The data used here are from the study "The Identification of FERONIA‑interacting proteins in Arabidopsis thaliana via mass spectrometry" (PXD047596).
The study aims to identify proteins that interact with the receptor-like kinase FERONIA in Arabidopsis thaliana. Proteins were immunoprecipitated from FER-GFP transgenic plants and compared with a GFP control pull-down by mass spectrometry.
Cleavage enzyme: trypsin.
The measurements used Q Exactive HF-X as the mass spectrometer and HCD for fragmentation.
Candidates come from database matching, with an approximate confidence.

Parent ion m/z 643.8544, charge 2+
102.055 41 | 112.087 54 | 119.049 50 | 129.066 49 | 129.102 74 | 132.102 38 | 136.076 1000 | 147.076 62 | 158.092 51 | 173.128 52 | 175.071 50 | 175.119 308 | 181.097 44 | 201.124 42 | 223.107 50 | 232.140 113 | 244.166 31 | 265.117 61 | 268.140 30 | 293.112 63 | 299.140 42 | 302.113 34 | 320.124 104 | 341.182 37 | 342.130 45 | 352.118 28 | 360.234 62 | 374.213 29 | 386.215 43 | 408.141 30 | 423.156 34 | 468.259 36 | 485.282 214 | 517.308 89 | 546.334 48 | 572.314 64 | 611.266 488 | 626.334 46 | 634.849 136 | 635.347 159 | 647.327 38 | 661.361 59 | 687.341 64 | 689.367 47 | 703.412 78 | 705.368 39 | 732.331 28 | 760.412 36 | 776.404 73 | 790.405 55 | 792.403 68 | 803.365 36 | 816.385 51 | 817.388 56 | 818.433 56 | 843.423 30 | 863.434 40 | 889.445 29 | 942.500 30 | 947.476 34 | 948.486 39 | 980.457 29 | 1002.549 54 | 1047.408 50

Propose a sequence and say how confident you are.
QRLEIC(+57.02)IGAAR
Conf.: 99%
Other contenders: none close

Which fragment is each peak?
{"175.12": "y1", "635.35": "precursor-NH3^2", "634.85": "precursor-H2O^2", "112.09": "immonium R-NH3", "1002.55": "y9", "158.09": "y1-NH3", "102.06": "immonium E", "647.33": "y6", "760.41": "y7", "268.14": "b2-NH3", "374.21": "y4", "889.45": "y8"}

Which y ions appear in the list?
y1, y4, y6, y7, y8 and y9.

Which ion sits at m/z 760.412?
The annotation at m/z 760.412 is y7, which stands for the last 7 residues (ICIGAAR), charge 1+.

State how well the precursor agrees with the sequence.
The deviation from the calculated m/z of 643.8535 is +1.4 ppm.